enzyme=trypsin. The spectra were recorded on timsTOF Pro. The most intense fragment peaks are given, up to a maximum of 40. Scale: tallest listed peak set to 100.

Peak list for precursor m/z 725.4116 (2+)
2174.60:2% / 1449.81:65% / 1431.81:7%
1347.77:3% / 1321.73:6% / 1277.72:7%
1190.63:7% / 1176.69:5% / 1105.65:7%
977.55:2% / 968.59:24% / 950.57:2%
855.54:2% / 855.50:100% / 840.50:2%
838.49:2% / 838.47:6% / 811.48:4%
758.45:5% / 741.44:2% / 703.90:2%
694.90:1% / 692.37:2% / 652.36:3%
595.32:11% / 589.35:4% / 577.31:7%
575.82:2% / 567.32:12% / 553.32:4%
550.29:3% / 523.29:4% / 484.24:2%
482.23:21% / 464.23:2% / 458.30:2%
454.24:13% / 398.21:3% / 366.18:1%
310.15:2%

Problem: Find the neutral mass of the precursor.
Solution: Multiplying (m/z − 1.00728) by 2 gives a neutral mass of 1448.809 Da.

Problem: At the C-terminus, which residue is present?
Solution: K = lysine.

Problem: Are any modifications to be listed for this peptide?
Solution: No, nothing to report.

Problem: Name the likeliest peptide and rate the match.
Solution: TATAHLPGSRPTLK [99%]

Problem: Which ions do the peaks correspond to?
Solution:
310.15 → int. TAH
398.21 → int. PGSR
454.24 → a5
458.30 → y4
464.23 → b5-H2O
482.23 → b5
553.32 → y10 2+
567.32 → a6
577.31 → b6-H2O
595.32 → b6
652.36 → b13 2+
692.37 → b7
758.45 → y7
838.47 → y8-NH3
855.50 → y8
950.57 → y9-H2O
968.59 → y9
1105.65 → y10
1176.69 → y11
1190.63 → b12
1277.72 → y12
1449.81 → prec

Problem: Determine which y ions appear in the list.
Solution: y4, y7, y8, y9, y10, y11 and y12.

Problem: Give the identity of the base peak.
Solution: m/z 855.50 represents y8, namely the last 8 residues (PGSRPTLK), charge 1+.

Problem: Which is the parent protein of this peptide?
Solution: Vitellogenin 3, phosvitinless (vtg3, A0A8C7M1J7, Oncorhynchus mykiss), residues 1169 to 1182 (not unique: other genes encoding it, 2).

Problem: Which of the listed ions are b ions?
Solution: b5, b6, b7, b12 and b13.